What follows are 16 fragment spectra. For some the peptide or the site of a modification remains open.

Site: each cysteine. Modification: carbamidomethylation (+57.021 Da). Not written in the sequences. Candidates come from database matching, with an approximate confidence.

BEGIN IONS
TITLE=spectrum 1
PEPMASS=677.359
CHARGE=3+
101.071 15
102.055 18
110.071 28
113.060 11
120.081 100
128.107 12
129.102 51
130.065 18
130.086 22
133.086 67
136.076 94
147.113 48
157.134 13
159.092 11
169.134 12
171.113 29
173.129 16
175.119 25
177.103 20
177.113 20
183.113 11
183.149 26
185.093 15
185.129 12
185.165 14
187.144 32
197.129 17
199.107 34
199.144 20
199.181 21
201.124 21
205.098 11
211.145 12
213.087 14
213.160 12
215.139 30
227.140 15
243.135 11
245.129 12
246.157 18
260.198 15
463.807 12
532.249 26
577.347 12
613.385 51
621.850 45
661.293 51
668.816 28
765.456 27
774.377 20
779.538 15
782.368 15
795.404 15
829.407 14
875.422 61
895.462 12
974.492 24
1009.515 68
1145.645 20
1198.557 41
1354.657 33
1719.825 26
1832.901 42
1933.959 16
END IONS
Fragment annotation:
m/z 175.119: y1+
m/z 246.157: y2+
m/z 532.249: y5+
m/z 661.293: y6+
m/z 774.377: y7+
m/z 875.422: y8+
m/z 974.492: y9+
m/z 829.407: b9+
m/z 185.093: b2-H2O+
m/z 102.055: E immonium
Peptide: TTADVAGNVLLVTIEGNDAR isolated at M+1 (confidence 90%)
Modified residues: none

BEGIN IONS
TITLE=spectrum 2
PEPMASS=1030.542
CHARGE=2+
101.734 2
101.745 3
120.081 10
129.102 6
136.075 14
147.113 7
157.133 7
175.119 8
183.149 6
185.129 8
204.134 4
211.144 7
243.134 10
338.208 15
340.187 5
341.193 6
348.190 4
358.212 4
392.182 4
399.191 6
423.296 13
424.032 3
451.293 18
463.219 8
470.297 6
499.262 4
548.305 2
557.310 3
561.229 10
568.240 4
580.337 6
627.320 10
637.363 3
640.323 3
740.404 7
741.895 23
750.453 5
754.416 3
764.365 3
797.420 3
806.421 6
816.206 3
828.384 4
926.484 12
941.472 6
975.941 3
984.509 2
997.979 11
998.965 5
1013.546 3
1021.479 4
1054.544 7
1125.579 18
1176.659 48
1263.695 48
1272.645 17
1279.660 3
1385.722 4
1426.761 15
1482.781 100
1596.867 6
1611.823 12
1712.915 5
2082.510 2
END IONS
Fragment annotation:
m/z 175.119: y1+
m/z 637.363: y5+
m/z 750.453: y6+
m/z 1176.659: y10+
m/z 1263.695: y11+
m/z 1426.761: y12+
m/z 1596.867: y14+
m/z 185.129: b2+
m/z 348.190: b3+
m/z 463.219: b4+
m/z 157.133: a2+
m/z 392.182: LYD internal
m/z 120.081: F immonium
m/z 136.075: Y immonium
Peptide: ALYDLGYSPTDIITTLFR isolated at M+1 (confidence 99%)
Modified residues: none

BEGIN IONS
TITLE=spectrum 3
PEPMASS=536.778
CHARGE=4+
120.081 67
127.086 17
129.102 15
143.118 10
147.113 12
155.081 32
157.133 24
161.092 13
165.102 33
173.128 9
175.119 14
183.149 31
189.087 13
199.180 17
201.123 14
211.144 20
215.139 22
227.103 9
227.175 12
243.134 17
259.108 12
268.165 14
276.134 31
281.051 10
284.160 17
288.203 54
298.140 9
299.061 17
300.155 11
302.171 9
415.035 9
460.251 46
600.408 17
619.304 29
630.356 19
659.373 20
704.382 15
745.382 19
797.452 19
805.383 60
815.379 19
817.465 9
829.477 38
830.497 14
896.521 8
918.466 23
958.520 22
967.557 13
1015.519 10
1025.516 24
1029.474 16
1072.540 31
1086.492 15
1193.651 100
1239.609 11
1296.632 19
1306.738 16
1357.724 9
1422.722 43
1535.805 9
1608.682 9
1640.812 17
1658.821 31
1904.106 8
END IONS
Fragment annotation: no ion series assigned
Peptide: unidentified

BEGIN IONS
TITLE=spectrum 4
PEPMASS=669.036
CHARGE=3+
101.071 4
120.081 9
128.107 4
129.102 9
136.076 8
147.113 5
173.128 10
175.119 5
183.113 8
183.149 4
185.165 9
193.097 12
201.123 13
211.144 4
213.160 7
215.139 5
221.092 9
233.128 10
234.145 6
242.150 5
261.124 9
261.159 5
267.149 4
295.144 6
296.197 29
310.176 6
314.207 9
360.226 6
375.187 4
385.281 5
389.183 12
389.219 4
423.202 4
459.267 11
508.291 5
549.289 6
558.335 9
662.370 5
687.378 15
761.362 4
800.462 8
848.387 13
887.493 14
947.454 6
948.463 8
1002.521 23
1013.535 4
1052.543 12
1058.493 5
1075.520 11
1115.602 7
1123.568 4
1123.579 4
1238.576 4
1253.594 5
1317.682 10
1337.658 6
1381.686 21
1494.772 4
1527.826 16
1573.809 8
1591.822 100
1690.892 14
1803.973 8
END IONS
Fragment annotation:
m/z 147.113: y1+
m/z 234.145: y2+
m/z 549.289: y5+
m/z 662.370: y6+
m/z 1253.594: y11+
m/z 1381.686: y12+
m/z 1494.772: y13+
m/z 1591.822: y14+
m/z 1690.892: y15+
m/z 1803.973: y16+
m/z 201.123: b2+
m/z 314.207: b3+
m/z 129.102: y1-H2O+
m/z 1317.682: y12-CH4SO+
m/z 1527.826: y14-CH4SO+
m/z 1573.809: y14-H2O+
m/z 183.113: b2-H2O+
m/z 296.197: b3-H2O+
m/z 173.128: a2+
m/z 183.149: PI-CO internal
m/z 185.165: LV-CO internal
m/z 211.144: PI internal
m/z 213.160: LV internal
m/z 215.139: TL internal
Peptide: VTLVPIKEM[Oxidation]TDVLSVESK isolated at M+1 (confidence 99%)
Modified residues: oxidation on M9

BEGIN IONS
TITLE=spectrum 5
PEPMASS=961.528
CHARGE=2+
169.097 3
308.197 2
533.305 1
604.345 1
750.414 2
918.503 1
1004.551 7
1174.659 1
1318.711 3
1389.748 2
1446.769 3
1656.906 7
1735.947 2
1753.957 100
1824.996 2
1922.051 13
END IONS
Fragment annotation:
m/z 1004.551: y10+
m/z 1174.659: y12+
m/z 1318.711: y14+
m/z 1446.769: y16+
m/z 1656.906: y18+
m/z 1753.957: y19+
m/z 1824.996: y20+
m/z 169.097: b2+
m/z 533.305: b6+
m/z 604.345: b7+
m/z 918.503: b11+
m/z 1389.748: b16+
m/z 1735.947: y19-H2O+
m/z 1922.051: parent+
m/z 308.197: PPL internal
Peptide: PAPPLGAGSGLPFGAVSLASR (confidence 90%)
Modified residues: none

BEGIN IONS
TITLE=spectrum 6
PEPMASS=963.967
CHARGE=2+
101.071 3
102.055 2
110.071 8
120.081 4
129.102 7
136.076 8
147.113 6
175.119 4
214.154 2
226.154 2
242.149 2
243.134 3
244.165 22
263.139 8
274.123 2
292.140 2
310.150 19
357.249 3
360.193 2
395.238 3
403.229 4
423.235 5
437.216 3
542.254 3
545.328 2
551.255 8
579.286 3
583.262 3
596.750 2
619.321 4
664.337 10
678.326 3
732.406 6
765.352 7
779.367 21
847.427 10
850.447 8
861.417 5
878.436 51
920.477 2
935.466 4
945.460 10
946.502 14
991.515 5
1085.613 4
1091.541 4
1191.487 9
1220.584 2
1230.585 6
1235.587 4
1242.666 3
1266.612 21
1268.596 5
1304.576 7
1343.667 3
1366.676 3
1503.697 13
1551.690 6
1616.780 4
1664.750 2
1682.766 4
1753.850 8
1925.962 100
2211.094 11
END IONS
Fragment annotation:
m/z 147.113: y1+
m/z 244.165: y2+
m/z 357.249: y3+
m/z 310.150: b3+
m/z 423.235: b4+
m/z 583.262: b5+
m/z 1191.487: b10+
m/z 1304.576: b11+
m/z 129.102: y1-H2O+
m/z 226.154: y2-H2O+
m/z 292.140: b3-H2O+
m/z 395.238: a4+
m/z 110.071: H immonium
m/z 136.076: Y immonium
Peptide: ATHICLDCGYIYTLPK isolated at M+2 (confidence 90%)
Modified residues: only the fixed ones

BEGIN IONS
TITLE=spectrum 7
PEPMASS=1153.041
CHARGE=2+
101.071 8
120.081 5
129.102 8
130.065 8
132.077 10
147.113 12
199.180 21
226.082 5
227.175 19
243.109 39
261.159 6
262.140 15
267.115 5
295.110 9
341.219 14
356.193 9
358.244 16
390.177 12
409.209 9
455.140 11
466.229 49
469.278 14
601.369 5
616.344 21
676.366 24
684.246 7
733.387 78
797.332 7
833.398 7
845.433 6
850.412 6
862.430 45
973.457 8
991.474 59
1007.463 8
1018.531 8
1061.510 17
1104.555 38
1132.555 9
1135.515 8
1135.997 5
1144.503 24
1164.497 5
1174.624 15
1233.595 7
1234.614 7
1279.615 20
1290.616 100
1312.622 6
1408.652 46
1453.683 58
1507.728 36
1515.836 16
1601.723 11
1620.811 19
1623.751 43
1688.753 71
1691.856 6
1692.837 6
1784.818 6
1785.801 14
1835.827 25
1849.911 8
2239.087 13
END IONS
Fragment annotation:
m/z 147.113: y1+
m/z 601.369: y6+
m/z 845.433: y8+
m/z 1061.510: y10+
m/z 1132.555: y11+
m/z 1279.615: y12+
m/z 1408.652: y13+
m/z 1507.728: y14+
m/z 1620.811: y15+
m/z 1691.856: y16+
m/z 1849.911: y18+
m/z 295.110: b2+
m/z 455.140: b3+
m/z 684.246: b6+
m/z 797.332: b7+
m/z 129.102: y1-H2O+
m/z 267.115: a2+
m/z 120.081: F immonium
Peptide: M[Oxidation]FCGTALVEFASEEDAANVVK isolated at M+1 (confidence 90%)
Modified residues: oxidation on M1

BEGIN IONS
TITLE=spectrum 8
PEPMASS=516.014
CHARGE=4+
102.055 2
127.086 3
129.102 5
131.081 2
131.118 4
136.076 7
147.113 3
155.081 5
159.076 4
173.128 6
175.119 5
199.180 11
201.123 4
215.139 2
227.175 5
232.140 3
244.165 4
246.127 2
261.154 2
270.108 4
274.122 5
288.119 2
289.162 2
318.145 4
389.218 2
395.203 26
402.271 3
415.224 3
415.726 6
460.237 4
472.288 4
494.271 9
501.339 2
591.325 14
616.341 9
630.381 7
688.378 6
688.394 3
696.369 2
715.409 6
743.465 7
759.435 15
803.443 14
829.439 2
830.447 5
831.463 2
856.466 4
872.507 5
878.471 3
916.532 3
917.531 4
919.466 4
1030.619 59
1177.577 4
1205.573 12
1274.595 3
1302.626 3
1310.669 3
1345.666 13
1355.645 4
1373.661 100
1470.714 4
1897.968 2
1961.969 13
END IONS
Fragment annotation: no ion series assigned
Peptide: no confident match

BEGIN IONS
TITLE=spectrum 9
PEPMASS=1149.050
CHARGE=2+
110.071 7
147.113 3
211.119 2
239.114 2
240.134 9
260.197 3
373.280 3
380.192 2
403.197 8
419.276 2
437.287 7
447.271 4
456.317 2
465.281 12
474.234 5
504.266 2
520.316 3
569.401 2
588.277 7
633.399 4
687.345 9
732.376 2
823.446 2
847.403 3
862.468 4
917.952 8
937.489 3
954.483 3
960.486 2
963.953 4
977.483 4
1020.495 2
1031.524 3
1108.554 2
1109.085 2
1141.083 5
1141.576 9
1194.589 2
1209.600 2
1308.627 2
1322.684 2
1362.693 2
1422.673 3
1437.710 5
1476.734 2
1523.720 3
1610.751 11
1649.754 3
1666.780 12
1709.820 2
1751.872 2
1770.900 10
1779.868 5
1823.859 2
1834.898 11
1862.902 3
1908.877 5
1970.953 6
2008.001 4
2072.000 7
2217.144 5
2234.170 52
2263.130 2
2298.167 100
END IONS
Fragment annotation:
m/z 147.113: y1+
m/z 504.266: y4+
m/z 732.376: y6+
m/z 847.403: y7+
m/z 960.486: y8+
m/z 1031.524: y9+
m/z 1194.589: y10+
m/z 1308.627: y11+
m/z 1422.673: y12+
m/z 1523.720: y13+
m/z 1610.751: y14+
m/z 1709.820: y15+
m/z 1823.859: y16+
m/z 240.134: b2+
m/z 403.197: b3+
m/z 474.234: b4+
m/z 588.277: b5+
m/z 687.345: b6+
Peptide: [Delta:H(2)C(2)]-VNYANVSTNNYALDEVEEVK (confidence 90%)
Modified residues: an acetaldehyde adduct on the N-terminus

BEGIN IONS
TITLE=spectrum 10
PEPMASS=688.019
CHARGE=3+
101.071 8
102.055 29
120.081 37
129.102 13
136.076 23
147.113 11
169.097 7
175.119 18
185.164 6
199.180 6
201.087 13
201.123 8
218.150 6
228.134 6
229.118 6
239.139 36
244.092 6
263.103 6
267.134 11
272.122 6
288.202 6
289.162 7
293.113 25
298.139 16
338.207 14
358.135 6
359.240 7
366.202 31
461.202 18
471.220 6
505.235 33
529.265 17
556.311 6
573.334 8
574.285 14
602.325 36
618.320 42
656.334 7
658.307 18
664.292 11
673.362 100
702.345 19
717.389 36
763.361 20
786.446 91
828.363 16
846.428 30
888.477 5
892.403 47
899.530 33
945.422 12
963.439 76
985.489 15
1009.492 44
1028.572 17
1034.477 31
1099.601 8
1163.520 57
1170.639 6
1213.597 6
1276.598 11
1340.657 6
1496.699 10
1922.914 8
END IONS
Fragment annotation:
m/z 175.119: y1+
m/z 288.202: y2+
m/z 359.240: y3+
m/z 602.325: y5+
m/z 673.362: y6+
m/z 786.446: y7+
m/z 899.530: y8+
m/z 1028.572: y9+
m/z 1099.601: y10+
m/z 1170.639: y11+
m/z 664.292: b5+
m/z 763.361: b6+
m/z 892.403: b7+
m/z 963.439: b8+
m/z 1034.477: b9+
m/z 1163.520: b10+
m/z 1276.598: b11+
m/z 656.334: y6-NH3+
m/z 945.422: b8-H2O+
m/z 102.055: a1+
m/z 201.087: EA internal
m/z 201.123: VE-CO internal
m/z 229.118: VE internal
m/z 244.092: NE internal
m/z 272.122: EAA internal
m/z 136.076: Y immonium
Peptide: T[Formyl]EKYNVEAAEILANEALR (confidence 45%); else [Formyl]-TEKYNVEAAEILANEALR (confidence 30%)
Positional isomers that this scan does not fully resolve.

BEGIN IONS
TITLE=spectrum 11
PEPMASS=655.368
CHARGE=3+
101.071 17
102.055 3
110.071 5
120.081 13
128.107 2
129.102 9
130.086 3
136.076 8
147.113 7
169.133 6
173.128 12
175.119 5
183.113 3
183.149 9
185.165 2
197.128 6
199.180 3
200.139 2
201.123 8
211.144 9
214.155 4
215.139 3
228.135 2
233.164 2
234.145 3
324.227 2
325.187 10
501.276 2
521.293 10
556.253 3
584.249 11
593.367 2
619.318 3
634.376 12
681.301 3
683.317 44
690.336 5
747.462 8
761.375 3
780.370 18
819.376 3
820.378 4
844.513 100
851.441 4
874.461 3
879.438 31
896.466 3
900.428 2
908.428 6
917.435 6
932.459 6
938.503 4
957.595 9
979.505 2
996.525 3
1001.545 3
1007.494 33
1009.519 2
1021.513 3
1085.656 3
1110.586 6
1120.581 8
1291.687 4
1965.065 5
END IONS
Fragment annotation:
m/z 147.113: y1+
m/z 234.145: y2+
m/z 521.293: y5+
m/z 634.376: y6+
m/z 747.462: y7+
m/z 844.513: y8+
m/z 957.595: y9+
m/z 1085.656: y10+
m/z 584.249: b5+
m/z 683.317: b6+
m/z 780.370: b7+
m/z 879.438: b8+
m/z 1007.494: b9+
m/z 1120.581: b10+
m/z 129.102: y1-H2O+
m/z 130.086: y1-NH3+
m/z 619.318: b6-CH4SO+
m/z 556.253: a5+
m/z 851.441: a8+
m/z 979.505: a9+
m/z 169.133: VP-CO internal
m/z 173.128: IS-CO internal
m/z 183.113: IS-H2O internal
m/z 183.149: LP-CO internal
m/z 197.128: VP internal
m/z 200.139: VQ-CO internal
m/z 201.123: IS internal
m/z 211.144: LP internal
m/z 228.135: VQ internal
m/z 324.227: LPL internal
m/z 325.187: PVQ internal
m/z 101.071: Q immonium
m/z 110.071: H immonium
Peptide: GE[Methyl]M[Oxidation]HVVPVQLPLISSLSK (confidence 85%)
Modified residues: methylation on E2 and oxidation on M3

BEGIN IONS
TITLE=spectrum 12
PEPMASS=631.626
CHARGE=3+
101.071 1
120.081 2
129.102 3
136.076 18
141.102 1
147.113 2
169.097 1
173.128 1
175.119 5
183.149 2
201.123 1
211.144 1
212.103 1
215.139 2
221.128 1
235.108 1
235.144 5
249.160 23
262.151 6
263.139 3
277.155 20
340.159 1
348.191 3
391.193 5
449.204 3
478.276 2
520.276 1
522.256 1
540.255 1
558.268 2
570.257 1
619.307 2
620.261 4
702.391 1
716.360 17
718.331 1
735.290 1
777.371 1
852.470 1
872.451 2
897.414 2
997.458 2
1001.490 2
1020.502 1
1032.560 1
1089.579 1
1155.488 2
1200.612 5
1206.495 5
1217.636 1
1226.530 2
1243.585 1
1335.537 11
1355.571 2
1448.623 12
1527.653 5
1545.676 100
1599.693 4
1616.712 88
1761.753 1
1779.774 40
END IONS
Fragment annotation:
m/z 175.119: y1+
m/z 262.151: y2+
m/z 391.193: y3+
m/z 620.261: y5+
m/z 735.290: y6+
m/z 1206.495: y10+
m/z 1335.537: y11+
m/z 1448.623: y12+
m/z 1545.676: y13+
m/z 1616.712: y14+
m/z 1779.774: y15+
m/z 277.155: b2+
m/z 348.191: b3+
m/z 1527.653: y13-H2O+
m/z 1599.693: y14-NH3+
m/z 1761.753: y15-H2O+
m/z 249.160: a2+
m/z 141.102: AP-CO internal
m/z 169.097: AP internal
m/z 183.149: PL-CO internal
m/z 211.144: PL internal
m/z 235.108: YA internal
m/z 136.076: Y immonium
Peptide: IYAPLEAERDDNDESR (confidence 75%)

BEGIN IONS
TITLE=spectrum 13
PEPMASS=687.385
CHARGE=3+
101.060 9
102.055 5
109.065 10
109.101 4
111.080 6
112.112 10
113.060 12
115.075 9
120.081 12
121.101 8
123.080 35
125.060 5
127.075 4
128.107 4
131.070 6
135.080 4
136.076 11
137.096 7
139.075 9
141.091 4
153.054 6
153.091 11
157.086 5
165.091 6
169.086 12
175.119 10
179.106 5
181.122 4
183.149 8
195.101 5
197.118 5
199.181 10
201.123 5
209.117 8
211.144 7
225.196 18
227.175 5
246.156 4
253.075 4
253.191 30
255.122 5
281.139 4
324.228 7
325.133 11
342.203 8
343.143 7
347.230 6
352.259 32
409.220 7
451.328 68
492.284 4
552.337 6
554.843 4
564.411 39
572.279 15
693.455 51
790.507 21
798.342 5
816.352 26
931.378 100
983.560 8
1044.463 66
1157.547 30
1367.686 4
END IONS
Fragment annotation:
m/z 175.119: y1+
m/z 246.156: y2+
m/z 409.220: y3+
m/z 572.279: y4+
m/z 816.352: y6+
m/z 931.378: y7+
m/z 1044.463: y8+
m/z 1157.547: y9+
m/z 1367.686: y11+
m/z 253.191: b2+
m/z 352.259: b3+
m/z 451.328: b4+
m/z 564.411: b5+
m/z 693.455: b6+
m/z 790.507: b7+
m/z 798.342: y6-H2O+
m/z 112.112: a1+
m/z 225.196: a2+
m/z 183.149: PL-CO internal
m/z 199.181: LL-CO internal
m/z 211.144: PL internal
m/z 227.175: LL internal
m/z 324.228: PLL internal
m/z 342.203: VIE internal
m/z 552.337: PLLID internal
m/z 102.055: E immonium
m/z 136.076: Y immonium
Peptide: [Delta:H(2)C(2)]-ILVVIEPLLIDEDYYAR (confidence 90%)
Modified residues: an acetaldehyde adduct on the N-terminus

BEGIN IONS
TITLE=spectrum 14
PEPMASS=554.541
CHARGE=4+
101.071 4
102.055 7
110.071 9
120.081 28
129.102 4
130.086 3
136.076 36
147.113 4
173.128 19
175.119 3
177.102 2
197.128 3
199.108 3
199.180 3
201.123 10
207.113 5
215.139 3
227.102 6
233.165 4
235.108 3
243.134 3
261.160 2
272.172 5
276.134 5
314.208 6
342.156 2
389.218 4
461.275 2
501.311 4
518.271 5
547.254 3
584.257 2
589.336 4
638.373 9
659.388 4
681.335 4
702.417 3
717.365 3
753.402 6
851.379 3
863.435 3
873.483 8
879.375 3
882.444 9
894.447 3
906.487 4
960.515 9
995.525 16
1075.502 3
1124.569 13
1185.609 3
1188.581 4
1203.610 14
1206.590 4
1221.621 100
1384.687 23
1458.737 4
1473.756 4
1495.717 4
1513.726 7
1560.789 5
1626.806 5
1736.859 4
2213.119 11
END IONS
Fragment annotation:
m/z 175.119: y1+
m/z 272.172: y2+
m/z 501.311: y4+
m/z 638.373: y5+
m/z 753.402: y6+
m/z 882.444: y7+
m/z 995.525: y8+
m/z 1124.569: y9+
m/z 1221.621: y10+
m/z 1384.687: y11+
m/z 1513.726: y12+
m/z 1626.806: y13+
m/z 201.123: b2+
m/z 314.208: b3+
m/z 461.275: b4+
m/z 589.336: b5+
m/z 702.417: b6+
m/z 1495.717: y12-H2O+
m/z 1736.859: y14-H2O+
m/z 173.128: a2+
m/z 199.108: PE-CO internal
m/z 215.139: IE-CO internal
m/z 227.102: PE internal
m/z 233.165: LF-CO internal
m/z 243.134: IE internal
m/z 261.160: LF internal
m/z 276.134: FQ internal
m/z 389.218: LFQ internal
m/z 584.257: PEIED internal
m/z 101.071: Q immonium
m/z 102.055: E immonium
m/z 110.071: H immonium
m/z 120.081: F immonium
m/z 136.076: Y immonium
Peptide: SLLFQIEYPEIEDHTKPR (confidence 75%)

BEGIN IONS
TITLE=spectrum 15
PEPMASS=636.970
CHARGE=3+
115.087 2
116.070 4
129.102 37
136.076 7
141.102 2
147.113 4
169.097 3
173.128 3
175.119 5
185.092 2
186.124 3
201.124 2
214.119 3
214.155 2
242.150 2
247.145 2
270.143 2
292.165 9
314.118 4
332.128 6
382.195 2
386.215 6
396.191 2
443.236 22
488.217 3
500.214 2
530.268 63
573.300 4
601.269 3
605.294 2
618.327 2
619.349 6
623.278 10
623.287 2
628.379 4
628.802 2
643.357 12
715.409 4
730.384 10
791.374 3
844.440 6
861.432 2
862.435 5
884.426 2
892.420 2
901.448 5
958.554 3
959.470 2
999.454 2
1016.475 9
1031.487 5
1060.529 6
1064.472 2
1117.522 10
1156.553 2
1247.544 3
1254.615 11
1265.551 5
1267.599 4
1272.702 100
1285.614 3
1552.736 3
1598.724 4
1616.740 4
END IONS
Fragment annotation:
m/z 175.119: y1+
m/z 386.215: y3+
m/z 443.236: y4+
m/z 530.268: y5+
m/z 643.357: y6+
m/z 730.384: y7+
m/z 901.448: y9+
m/z 1016.475: y10+
m/z 1117.522: y11+
m/z 1285.614: y13+
m/z 1616.740: y16+
m/z 292.165: b2+
m/z 623.287: b5+
m/z 791.374: b7+
m/z 396.191: b7++
m/z 892.420: b8+
m/z 1064.472: b10+
m/z 1265.551: b12+
m/z 884.426: y9-NH3+
m/z 999.454: y10-NH3+
m/z 1267.599: y13-H2O+
m/z 1552.736: y16-CH4SO+
m/z 1598.724: y16-H2O+
m/z 1247.544: b12-H2O+
m/z 141.102: PA-CO internal
m/z 169.097: PA internal
m/z 173.128: SL-CO internal
m/z 185.092: PS internal
m/z 201.124: SL internal
m/z 270.143: PAT internal
m/z 314.118: PSM[Oxidation]-H2O internal
m/z 332.128: PSM[Oxidation] internal
m/z 500.214: PSM[Oxidation]PA internal
m/z 601.269: PSM[Oxidation]PAT internal
m/z 136.076: Y immonium
Peptide: YKPSM[Oxidation]PATN[Deamidated]GNSLSGPNR isolated at M+1 (confidence 90%)
Modified residues: oxidation on M5 and deamidation on N9

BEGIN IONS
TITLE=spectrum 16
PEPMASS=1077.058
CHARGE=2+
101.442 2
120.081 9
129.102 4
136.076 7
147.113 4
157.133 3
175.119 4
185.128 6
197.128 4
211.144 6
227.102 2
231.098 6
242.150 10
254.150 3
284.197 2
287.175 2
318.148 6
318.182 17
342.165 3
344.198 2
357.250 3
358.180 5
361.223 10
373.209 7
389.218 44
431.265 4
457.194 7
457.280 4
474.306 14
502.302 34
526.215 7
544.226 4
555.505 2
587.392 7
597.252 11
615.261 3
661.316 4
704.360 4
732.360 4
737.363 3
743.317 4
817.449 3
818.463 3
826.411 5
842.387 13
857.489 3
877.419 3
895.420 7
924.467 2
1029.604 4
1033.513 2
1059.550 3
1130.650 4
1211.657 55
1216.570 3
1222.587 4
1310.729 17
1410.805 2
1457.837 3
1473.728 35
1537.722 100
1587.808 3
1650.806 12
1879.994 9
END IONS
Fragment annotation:
m/z 147.113: y1+
m/z 661.316: y5+
m/z 732.360: y6+
m/z 895.420: y7+
m/z 1537.722: y13+
m/z 1650.806: y14+
m/z 185.128: b2+
m/z 242.150: b3+
m/z 389.218: b4+
m/z 502.302: b5+
m/z 129.102: y1-H2O+
m/z 1473.728: y13-CH4SO+
m/z 157.133: a2+
m/z 361.223: a4+
m/z 474.306: a5+
m/z 211.144: IP internal
m/z 318.182: IGF internal
m/z 358.180: PLM[Oxidation] internal
m/z 431.265: IGFI internal
m/z 120.081: F immonium
m/z 136.076: Y immonium
Peptide: AIGFIIPLM[Oxidation]DAVYASYYTK isolated at M+1 (confidence 98%)
Modified residues: oxidation on M9

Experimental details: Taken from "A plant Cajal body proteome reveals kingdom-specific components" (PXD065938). The analysed material came from Nicotiana benthamiana. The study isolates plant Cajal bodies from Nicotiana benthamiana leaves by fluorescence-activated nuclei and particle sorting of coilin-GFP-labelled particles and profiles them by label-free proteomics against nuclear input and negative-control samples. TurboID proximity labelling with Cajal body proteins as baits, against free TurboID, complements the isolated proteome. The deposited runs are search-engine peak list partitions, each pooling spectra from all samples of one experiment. The proteins underwent trypsin digestion. Fragments with a clear isotope pattern were recalculated as singly charged ions.